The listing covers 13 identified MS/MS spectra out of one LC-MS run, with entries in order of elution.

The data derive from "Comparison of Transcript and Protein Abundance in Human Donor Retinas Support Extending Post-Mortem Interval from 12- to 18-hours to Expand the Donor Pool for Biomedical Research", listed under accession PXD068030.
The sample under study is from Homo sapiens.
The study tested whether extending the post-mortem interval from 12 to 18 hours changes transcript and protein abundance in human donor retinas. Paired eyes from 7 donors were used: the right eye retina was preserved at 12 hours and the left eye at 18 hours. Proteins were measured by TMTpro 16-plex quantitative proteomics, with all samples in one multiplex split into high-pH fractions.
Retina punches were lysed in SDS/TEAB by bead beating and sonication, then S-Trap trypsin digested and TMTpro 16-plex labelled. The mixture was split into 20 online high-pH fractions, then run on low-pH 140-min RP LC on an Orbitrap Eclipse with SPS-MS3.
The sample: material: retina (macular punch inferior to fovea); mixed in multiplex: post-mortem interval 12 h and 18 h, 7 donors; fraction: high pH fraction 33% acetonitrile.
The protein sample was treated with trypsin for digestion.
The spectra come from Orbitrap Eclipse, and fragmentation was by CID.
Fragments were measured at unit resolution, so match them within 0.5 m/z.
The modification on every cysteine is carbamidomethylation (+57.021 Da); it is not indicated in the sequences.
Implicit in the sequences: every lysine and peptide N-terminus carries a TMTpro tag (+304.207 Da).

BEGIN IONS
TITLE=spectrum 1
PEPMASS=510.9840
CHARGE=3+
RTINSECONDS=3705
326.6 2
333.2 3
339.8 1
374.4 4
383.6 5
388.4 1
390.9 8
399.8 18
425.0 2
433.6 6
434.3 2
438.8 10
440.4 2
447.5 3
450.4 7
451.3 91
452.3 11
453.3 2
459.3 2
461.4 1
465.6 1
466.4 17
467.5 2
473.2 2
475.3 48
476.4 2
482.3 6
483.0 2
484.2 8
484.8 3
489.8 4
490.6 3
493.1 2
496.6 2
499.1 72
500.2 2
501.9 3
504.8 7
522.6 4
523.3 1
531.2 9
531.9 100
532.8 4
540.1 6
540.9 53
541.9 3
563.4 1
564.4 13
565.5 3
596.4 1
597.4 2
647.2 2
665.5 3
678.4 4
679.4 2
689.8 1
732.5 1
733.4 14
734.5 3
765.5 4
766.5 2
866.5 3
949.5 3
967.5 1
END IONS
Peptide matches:
1. YSPLTTLK (secure)
Ion assignments: 451.3 (y1), 564.4 (y2), 665.5 (y3), 765.5 (b4), 866.5 (b5), 484.2 (b6 2+), 540.9 (b7 2+), 475.3 (b6-H2O 2+), 531.9 (b7-H2O 2+), 452.3 (y1 isotope), 565.5 (y2 isotope)

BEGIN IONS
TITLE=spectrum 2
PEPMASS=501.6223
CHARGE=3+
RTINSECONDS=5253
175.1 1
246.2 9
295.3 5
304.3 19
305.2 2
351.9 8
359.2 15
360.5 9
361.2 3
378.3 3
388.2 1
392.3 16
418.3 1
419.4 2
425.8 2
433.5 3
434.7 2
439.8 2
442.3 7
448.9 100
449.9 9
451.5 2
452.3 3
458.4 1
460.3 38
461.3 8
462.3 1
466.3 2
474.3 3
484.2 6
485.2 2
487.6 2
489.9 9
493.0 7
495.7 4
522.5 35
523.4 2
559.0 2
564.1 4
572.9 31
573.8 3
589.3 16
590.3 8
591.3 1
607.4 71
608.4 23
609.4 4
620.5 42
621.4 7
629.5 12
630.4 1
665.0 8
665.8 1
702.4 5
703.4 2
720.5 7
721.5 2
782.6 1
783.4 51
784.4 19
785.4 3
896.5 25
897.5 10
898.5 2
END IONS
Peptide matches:
1. LSDYLFTLAR (secure)
Ion assignments: 246.2 (y2), 359.2 (y3), 460.3 (y4), 607.4 (y5), 304.3 (y5 2+), 720.5 (y6), 360.5 (y6 2+), 783.4 (b4), 392.3 (b4 2+), 896.5 (b5), 448.9 (b5 2+), 522.5 (b6 2+), 572.9 (b7 2+), 629.5 (b8 2+), 665.0 (b9 2+), 589.3 (y5-H2O), 295.3 (y5-H2O 2+), 702.4 (y6-H2O), 351.9 (y6-H2O 2+), 439.8 (b5-H2O 2+), 620.5 (b8-H2O 2+ or b3), 461.3 (y4 isotope), 608.4 (y5 isotope), 703.4 (y6-H2O isotope), 721.5 (y6 isotope), 784.4 (b4 isotope), 897.5 (b5 isotope)

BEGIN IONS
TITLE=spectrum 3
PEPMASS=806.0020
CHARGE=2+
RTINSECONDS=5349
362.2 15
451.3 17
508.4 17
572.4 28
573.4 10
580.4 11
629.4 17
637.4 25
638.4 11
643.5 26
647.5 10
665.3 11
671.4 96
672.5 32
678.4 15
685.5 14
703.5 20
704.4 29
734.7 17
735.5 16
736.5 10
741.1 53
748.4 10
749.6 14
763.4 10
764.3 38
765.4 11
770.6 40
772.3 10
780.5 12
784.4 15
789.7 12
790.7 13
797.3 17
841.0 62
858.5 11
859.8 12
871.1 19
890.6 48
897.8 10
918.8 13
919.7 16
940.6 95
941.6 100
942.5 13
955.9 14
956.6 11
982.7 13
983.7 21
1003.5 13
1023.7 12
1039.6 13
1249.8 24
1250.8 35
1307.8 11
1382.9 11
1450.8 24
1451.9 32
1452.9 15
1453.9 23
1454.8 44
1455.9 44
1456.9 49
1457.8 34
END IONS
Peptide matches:
1. GPLVPTLPFPLR (probable)
Ion assignments: 629.4 (y5), 940.6 (y8), 1039.6 (y9), 1249.8 (y11), 362.2 (b1), 572.4 (b3), 671.4 (b4), 982.7 (b7), 643.5 (a4), 797.3 (precursor-H2O 2+), 573.4 (b3 isotope), 672.5 (b4 isotope)

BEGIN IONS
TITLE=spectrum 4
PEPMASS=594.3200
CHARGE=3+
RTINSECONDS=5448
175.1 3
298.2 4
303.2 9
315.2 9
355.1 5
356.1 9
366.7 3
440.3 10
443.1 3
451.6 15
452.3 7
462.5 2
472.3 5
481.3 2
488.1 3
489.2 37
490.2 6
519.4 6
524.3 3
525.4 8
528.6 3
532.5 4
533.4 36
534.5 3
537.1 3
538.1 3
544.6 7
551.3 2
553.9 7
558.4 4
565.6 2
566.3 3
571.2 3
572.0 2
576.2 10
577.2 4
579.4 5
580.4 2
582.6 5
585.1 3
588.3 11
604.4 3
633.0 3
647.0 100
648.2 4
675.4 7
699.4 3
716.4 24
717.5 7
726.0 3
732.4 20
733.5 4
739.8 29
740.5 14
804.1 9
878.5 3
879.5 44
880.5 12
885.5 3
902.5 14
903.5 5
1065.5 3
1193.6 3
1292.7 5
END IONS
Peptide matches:
1. LDAAGFWQVWQR (secure)
Ion assignments: 175.1 (y1), 303.2 (y2), 489.2 (y3), 588.3 (y4), 716.4 (y5), 902.5 (y6), 451.6 (y6 2+), 525.4 (y7 2+), 553.9 (y8 2+), 604.4 (b3), 675.4 (b4), 732.4 (b5), 879.5 (b6), 440.3 (b6 2+), 1065.5 (b7), 1193.6 (b8), 1292.7 (b9), 647.0 (b9 2+), 739.8 (b10 2+), 804.1 (b11 2+), 472.3 (y3-NH3), 699.4 (y5-NH3), 524.3 (b7-H2O 2+), 576.2 (a3), 533.4 (b2 or b7 2+), 490.2 (y3 isotope), 717.5 (y5 isotope), 733.5 (b5 isotope), 880.5 (b6 isotope), 903.5 (y6 isotope)

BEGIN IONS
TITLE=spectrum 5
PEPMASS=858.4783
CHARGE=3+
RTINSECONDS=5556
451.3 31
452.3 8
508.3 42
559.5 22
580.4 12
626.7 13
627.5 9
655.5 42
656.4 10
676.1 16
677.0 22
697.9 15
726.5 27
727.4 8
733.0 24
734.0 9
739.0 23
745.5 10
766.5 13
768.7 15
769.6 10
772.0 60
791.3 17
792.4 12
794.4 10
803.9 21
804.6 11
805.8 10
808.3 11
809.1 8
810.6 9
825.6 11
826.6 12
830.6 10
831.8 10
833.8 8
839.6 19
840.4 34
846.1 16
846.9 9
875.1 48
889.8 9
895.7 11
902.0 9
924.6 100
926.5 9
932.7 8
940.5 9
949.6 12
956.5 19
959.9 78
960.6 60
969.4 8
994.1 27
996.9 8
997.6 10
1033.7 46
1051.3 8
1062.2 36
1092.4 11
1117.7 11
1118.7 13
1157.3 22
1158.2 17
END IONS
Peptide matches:
1. QTFNPTDTNALVAAVAFGK (probable)
Ion assignments: 451.3 (y1), 508.3 (y2), 655.5 (y3), 726.5 (y4), 825.6 (y5), 791.3 (y13 2+), 697.9 (b10 2+), 803.9 (b12 2+), 839.6 (b13 2+), 875.1 (b14 2+), 924.6 (b15 2+), 959.9 (b16 2+), 1033.7 (b17 2+), 1062.2 (b18 2+), 949.6 (y7-H2O), 452.3 (y1 isotope), 656.4 (y3 isotope), 727.4 (y4 isotope)

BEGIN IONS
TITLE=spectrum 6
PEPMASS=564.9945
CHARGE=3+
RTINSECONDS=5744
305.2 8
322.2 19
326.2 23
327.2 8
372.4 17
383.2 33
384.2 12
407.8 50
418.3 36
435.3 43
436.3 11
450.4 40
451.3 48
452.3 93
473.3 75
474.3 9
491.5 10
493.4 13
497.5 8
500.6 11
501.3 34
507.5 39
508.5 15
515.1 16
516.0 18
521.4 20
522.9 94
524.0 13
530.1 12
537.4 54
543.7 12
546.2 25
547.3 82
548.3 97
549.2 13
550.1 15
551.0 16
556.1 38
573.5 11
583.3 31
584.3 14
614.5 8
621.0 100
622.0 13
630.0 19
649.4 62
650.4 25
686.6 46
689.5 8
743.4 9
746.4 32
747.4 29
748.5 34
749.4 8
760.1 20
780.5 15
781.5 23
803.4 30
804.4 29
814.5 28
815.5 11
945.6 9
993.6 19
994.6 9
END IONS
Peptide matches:
1. LPVEAMVTILM[Oxidation]R (secure)
Ion assignments: 322.2 (y2), 435.3 (y3), 548.3 (y4), 649.4 (y5), 748.5 (y6), 418.3 (b1), 614.5 (b3), 743.4 (b4), 814.5 (b5), 945.6 (b6), 473.3 (b6 2+), 522.9 (b7 2+), 573.5 (b8 2+), 686.6 (b10 2+), 760.1 (b11 2+), 305.2 (y2-NH3), 497.5 (b2-H2O), 621.0 (b9-H2O 2+), 436.3 (y3 isotope), 549.2 (y4 isotope), 650.4 (y5 isotope), 749.4 (y6 isotope), 815.5 (b5 isotope)

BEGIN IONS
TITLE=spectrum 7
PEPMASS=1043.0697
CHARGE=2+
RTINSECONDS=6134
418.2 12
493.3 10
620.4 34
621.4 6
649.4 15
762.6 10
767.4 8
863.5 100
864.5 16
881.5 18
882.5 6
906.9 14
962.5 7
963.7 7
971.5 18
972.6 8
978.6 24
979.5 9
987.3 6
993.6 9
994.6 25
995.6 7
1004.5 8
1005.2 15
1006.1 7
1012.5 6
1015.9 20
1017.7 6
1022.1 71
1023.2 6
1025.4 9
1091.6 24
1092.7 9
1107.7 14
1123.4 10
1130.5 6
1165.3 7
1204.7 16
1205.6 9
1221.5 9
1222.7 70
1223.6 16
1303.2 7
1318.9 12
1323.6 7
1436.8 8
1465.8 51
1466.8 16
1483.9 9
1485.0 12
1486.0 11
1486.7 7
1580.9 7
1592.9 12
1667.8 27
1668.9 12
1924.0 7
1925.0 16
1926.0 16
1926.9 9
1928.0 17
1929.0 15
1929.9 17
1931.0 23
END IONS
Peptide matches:
1. LSDFNIIDTLGVGGFGR (secure)
Ion assignments: 493.3 (y5), 649.4 (y7), 762.6 (y8), 863.5 (y9), 978.6 (y10), 1091.6 (y11), 1204.7 (y12), 1318.9 (y13), 1465.8 (y14), 1580.9 (y15), 1667.8 (y16), 620.4 (b3), 767.4 (b4), 881.5 (b5), 994.6 (b6), 1107.7 (b7), 1222.7 (b8), 1323.6 (b9), 1436.8 (b10), 1592.9 (b12), 418.2 (b1 or y4-H2O), 621.4 (b3 isotope), 882.5 (b5 isotope), 979.5 (y10 isotope), 995.6 (b6 isotope), 1092.7 (y11 isotope), 1205.6 (y12 isotope), 1223.6 (b8 isotope), 1466.8 (y14 isotope), 1668.9 (y16 isotope)

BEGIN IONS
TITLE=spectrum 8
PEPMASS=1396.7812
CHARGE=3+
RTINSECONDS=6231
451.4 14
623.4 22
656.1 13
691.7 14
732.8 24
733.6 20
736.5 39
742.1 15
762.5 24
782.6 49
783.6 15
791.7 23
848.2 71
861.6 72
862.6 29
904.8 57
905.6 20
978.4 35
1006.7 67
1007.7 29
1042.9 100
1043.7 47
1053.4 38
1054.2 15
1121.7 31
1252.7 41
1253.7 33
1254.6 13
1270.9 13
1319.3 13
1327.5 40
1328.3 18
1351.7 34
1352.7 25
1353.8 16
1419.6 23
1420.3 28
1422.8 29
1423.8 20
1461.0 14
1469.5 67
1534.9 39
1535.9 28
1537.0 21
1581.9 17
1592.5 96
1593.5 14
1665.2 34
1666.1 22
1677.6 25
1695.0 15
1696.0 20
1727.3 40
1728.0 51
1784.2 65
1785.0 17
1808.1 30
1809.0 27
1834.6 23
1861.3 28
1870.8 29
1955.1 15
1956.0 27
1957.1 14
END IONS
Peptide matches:
1. GITSVVPSHQATVLLFEPSNGTLLAVMDGNVITAK (secure)
Ion assignments: 451.4 (y1), 623.4 (y3), 736.5 (y4), 1006.7 (y7), 1121.7 (y8), 1252.7 (y9), 1351.7 (y10), 1422.8 (y11), 1535.9 (y12), 1053.4 (y18 2+), 762.5 (b5), 861.6 (b6), 656.1 (b10 2+), 691.7 (b11 2+), 742.1 (b12 2+), 1581.9 (b13), 791.7 (b13 2+), 1695.0 (b14), 848.2 (b14 2+), 1808.1 (b15), 904.8 (b15 2+), 1955.1 (b16), 978.4 (b16 2+), 1042.9 (b17 2+), 1270.9 (b22 2+), 1327.5 (b23 2+), 1419.6 (b25 2+), 1677.6 (b30 2+), 1727.3 (b31 2+), 862.6 (b6 isotope), 1007.7 (y7 isotope), 1253.7 (y9 isotope), 1352.7 (y10 isotope), 1423.8 (y11 isotope), 1537.0 (y12 isotope), 1696.0 (b14 isotope), 1809.0 (b15 isotope)

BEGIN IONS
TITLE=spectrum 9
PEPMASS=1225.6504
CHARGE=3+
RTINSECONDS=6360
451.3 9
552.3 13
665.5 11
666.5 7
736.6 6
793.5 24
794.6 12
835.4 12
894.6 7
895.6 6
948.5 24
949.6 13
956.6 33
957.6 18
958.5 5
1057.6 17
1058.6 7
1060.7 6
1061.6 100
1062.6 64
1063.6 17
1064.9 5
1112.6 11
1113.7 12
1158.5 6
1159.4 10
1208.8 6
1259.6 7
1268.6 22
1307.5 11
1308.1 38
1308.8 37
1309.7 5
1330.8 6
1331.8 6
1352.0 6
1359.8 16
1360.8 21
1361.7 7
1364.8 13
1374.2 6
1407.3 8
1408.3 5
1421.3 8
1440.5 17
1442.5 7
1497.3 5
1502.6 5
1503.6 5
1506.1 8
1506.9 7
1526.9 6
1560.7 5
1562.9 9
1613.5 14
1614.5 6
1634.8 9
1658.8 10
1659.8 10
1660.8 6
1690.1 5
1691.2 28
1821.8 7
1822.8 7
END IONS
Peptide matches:
1. DSNTILLPSNPGDVTSMVAQAM[Oxidation]GVYGALTK (probable)
Ion assignments: 451.3 (y1), 552.3 (y2), 665.5 (y3), 736.6 (y4), 793.5 (y5), 956.6 (y6), 1112.6 (y8), 1330.8 (y10), 1308.1 (y23 2+), 835.4 (b5), 948.5 (b6), 1061.6 (b7), 1359.8 (b10), 1208.8 (b21 2+), 1506.1 (b27 2+), 794.6 (y5 isotope), 949.6 (b6 isotope), 957.6 (y6 isotope), 1062.6 (b7 isotope)

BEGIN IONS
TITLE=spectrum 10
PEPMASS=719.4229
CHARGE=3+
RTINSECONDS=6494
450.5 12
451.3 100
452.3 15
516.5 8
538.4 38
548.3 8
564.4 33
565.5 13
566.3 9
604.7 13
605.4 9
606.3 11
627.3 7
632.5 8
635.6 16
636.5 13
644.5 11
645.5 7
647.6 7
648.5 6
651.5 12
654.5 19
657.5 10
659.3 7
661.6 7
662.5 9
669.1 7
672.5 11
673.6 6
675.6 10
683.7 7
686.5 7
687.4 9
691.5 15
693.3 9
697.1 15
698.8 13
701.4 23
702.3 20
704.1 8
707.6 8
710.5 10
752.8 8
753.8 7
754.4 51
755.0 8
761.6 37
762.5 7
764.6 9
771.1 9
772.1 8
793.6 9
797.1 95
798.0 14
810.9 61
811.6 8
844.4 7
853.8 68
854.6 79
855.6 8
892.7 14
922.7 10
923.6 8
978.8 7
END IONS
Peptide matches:
1. LIILM[Oxidation]DPFEEALK (probable)
Ion assignments: 451.3 (y1), 564.4 (y2), 635.6 (y3), 764.6 (y4), 644.5 (b3), 632.5 (b8 2+), 697.1 (b9 2+), 761.6 (b10 2+), 797.1 (b11 2+), 853.8 (b12 2+), 452.3 (y1 isotope), 565.5 (y2 isotope)

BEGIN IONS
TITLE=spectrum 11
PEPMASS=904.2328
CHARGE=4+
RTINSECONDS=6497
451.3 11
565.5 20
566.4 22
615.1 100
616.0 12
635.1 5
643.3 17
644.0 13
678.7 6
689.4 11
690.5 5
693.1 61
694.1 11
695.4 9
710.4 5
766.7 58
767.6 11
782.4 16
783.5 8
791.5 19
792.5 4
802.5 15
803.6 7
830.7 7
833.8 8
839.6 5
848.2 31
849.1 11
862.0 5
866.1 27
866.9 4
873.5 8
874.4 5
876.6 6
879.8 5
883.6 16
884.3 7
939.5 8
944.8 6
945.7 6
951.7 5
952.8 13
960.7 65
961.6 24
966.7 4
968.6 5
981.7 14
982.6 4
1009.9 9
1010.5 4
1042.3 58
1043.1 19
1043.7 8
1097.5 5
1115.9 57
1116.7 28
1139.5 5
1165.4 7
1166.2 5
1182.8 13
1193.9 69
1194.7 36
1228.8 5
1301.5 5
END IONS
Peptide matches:
1. DVGILVNNVGVFYPYPQYFTQLSEDK (probable)
Ion assignments: 451.3 (y1), 566.4 (y2), 695.4 (y3), 782.4 (y4), 960.7 (y13 2+), 1042.3 (y14 2+), 1115.9 (y15 2+), 1165.4 (y16 2+), 1193.9 (y17 2+), 689.4 (b4), 802.5 (b5), 565.5 (b8 2+), 1228.8 (b9), 615.1 (b9 2+), 693.1 (b11 2+), 766.7 (b12 2+), 848.2 (b13 2+), 883.6 (b6-H2O), 690.5 (b4 isotope), 783.5 (y4 isotope), 803.6 (b5 isotope)

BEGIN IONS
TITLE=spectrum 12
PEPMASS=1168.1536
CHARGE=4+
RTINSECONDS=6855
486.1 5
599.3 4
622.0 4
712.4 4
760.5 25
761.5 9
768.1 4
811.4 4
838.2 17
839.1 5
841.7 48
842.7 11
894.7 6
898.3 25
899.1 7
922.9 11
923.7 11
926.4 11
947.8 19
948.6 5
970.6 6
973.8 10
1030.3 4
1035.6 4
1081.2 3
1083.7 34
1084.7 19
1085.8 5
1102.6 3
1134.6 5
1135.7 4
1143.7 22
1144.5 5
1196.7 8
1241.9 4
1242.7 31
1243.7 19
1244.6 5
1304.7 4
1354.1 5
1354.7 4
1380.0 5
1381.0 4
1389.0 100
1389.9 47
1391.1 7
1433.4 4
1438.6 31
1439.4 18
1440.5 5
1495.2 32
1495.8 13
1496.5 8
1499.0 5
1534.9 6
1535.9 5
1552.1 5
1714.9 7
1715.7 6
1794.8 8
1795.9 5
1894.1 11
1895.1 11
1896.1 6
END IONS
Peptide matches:
1. DINIPLLPMEQLIVPADTTMTLTGLKPDTTYDVK (probable)
Ion assignments: 1242.7 (y8), 622.0 (y8 2+), 838.2 (y9 2+), 894.7 (y10 2+), 922.9 (y11 2+), 973.8 (y12 2+), 1030.3 (y13 2+), 1304.7 (y18 2+), 1389.0 (y20 2+), 926.4 (y20 3+), 1438.6 (y21 2+), 1495.2 (y22 2+), 760.5 (b4), 970.6 (b6), 1083.7 (b7), 841.7 (b12 2+), 898.3 (b13 2+), 1894.1 (b14), 947.8 (b14 2+), 811.4 (y4-NH3), 761.5 (b4 isotope), 1084.7 (b7 isotope), 1243.7 (y8 isotope), 1895.1 (b14 isotope)

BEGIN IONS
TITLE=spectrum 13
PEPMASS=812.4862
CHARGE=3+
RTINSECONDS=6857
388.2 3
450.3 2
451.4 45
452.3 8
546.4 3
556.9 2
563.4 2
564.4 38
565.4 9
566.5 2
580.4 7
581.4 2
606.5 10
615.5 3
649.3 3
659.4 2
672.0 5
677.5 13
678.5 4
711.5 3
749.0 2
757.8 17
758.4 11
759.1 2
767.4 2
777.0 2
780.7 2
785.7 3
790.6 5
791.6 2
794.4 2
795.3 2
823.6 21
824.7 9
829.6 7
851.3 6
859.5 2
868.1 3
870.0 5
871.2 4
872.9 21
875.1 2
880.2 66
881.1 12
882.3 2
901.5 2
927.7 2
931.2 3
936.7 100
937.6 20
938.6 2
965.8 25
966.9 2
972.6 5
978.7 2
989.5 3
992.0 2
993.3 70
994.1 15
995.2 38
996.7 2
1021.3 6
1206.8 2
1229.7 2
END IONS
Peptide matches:
1. ESQPLLGTVIDGMLLLK (secure)
Ion assignments: 451.4 (y1), 564.4 (y2), 677.5 (y3), 790.6 (y4), 978.7 (y6), 1206.8 (y8), 649.3 (b3), 972.6 (b6), 1229.7 (b9), 615.5 (b9 2+), 672.0 (b10 2+), 757.8 (b12 2+), 823.6 (b13 2+), 880.2 (b14 2+), 936.7 (b15 2+), 993.3 (b16 2+), 546.4 (y2-H2O), 556.9 (b8-H2O 2+), 606.5 (b9-H2O 2+), 749.0 (b12-H2O 2+), 452.3 (y1 isotope), 565.4 (y2 isotope), 678.5 (y3 isotope), 791.6 (y4 isotope)